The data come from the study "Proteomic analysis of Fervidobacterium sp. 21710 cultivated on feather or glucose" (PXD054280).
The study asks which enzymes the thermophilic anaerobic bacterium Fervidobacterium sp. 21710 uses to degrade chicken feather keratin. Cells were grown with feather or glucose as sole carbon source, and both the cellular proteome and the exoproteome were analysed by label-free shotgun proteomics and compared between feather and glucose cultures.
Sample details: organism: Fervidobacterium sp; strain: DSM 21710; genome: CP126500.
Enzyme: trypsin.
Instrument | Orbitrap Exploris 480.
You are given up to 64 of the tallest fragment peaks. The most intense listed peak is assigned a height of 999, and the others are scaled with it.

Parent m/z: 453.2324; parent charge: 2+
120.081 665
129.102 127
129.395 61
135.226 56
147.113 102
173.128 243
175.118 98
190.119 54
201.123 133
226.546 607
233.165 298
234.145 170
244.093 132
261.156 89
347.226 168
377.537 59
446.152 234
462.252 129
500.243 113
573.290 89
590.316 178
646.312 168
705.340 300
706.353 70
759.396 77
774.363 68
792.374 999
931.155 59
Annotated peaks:
129.102 y(1)-18
147.113 y(1)
173.128 a(2)
201.123 b(2)
234.145 y(2)
244.093 internal DQ
347.226 y(3)
446.152 internal SDQD
462.252 y(4)
573.290 y(5)-17
590.316 y(5)
705.340 y(6)
774.363 y(7)-18
792.374 y(7)
ID: ISDQDLSK, 99%
Modifications: none | Calculated monoisotopic mass: 904.4502 Da | Precursor mass error: +0.1 ppm | Cleavages seen: 7 of 7 | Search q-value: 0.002 | Measured neutral mass: 904.450 Da | Order taken from the database: none